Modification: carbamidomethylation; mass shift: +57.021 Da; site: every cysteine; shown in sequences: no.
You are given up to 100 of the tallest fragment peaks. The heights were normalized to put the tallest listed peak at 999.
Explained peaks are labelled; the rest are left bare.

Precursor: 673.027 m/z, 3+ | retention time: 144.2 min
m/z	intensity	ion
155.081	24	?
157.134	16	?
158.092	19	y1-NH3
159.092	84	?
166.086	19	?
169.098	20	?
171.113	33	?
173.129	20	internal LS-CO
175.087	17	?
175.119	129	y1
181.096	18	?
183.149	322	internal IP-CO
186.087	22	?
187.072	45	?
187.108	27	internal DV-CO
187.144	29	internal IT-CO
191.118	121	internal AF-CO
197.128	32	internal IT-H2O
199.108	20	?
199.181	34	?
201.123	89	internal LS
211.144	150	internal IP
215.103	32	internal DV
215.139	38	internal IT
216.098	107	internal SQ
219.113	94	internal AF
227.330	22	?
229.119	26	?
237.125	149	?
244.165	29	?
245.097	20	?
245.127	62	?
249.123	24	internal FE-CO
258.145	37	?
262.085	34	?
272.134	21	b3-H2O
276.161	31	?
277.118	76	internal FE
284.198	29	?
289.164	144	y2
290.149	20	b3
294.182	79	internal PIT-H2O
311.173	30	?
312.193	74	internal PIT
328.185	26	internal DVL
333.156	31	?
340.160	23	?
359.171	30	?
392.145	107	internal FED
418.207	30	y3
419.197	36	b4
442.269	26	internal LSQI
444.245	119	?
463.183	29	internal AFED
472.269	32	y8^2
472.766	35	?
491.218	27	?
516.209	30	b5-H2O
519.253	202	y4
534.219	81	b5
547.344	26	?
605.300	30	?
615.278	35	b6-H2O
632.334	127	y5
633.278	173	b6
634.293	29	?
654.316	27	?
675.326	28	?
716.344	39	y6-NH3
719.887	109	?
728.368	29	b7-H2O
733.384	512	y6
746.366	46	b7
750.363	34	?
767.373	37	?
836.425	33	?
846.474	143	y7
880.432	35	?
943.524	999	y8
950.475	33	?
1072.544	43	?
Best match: AAFEDVLSQIPITITENR
Certainty: 0.99
Mods: none; Chemical formula: C89H145N23O30; Cleavages seen: 13 of 17; Protein: Coatomer subunit alpha (COP1, B8C5Y5); Protein positions: 1061-1078

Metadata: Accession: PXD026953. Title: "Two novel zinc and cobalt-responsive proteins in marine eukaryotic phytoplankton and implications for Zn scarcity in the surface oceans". Protease used: trypsin. Source instrument: Q Exactive.